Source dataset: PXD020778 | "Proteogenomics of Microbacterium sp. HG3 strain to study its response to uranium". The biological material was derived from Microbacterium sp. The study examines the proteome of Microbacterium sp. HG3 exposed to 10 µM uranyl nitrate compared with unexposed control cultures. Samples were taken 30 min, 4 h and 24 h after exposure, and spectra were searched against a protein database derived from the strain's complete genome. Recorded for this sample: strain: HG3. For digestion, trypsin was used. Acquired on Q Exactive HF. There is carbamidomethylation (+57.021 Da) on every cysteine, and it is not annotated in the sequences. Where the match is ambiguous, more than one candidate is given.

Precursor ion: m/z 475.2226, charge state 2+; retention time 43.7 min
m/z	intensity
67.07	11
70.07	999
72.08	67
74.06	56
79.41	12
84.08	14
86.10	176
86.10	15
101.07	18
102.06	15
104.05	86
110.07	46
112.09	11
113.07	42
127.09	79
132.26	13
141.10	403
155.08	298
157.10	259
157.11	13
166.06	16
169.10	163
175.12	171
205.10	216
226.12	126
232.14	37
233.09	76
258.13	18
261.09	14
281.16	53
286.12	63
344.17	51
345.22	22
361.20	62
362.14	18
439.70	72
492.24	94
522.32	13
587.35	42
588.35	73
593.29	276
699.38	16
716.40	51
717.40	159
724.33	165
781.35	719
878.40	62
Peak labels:
70.07: imm P
74.06: imm T
104.05: imm M
112.09: imm R-NH3
127.09: int. PG-CO
141.10: a2
155.08: int. PG
169.10: b2
175.12: y1
205.10: int. MT-CO
226.12: b3
233.09: int. MT
286.12: int. PGM
344.17: y2-NH3
361.20: y2
439.70: y7^2+
492.24: y3
593.29: y4
724.33: y5
781.35: y6
878.40: y7
First choice: APGMTMWR
Reliability: 99%
Other possibilities: n/a
Formula: C41H64N12O10S2 | Mass error: -0.3 ppm | Explained intensity: 78% | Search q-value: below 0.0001 | Measured neutral mass: 948.431 Da